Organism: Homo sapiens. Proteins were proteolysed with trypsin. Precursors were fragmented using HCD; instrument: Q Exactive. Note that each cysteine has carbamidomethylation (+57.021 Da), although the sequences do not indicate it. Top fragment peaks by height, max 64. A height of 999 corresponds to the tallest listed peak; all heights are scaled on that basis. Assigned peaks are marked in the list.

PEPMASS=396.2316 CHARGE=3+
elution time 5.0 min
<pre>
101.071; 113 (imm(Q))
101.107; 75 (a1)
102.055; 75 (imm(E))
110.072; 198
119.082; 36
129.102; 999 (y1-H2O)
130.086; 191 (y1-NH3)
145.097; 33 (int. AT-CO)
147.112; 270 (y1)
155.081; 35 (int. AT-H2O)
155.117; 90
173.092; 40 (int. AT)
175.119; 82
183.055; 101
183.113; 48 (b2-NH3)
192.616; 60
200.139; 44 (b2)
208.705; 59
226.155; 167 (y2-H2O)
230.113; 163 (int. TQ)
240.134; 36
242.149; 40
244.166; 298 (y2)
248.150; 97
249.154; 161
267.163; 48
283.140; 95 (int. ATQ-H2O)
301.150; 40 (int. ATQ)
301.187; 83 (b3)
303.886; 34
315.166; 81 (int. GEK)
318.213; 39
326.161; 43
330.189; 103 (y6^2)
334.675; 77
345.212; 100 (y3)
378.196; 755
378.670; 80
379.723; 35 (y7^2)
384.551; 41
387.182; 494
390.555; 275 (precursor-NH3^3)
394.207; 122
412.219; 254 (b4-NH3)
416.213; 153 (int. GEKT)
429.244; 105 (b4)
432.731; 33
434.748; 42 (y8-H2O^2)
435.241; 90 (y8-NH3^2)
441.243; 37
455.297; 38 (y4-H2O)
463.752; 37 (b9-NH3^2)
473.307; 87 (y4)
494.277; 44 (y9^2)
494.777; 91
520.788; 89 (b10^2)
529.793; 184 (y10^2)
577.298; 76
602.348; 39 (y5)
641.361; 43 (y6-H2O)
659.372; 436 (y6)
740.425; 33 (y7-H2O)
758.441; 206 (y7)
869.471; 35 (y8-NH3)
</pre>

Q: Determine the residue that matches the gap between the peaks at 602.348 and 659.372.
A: Difference 57.024, in line with glycine (G) (residue mass 57.021).

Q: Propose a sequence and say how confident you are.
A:
  KATQVGEKTPK [0.99]

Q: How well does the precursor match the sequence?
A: Error in ppm: +1.0 (calculated m/z 396.2312).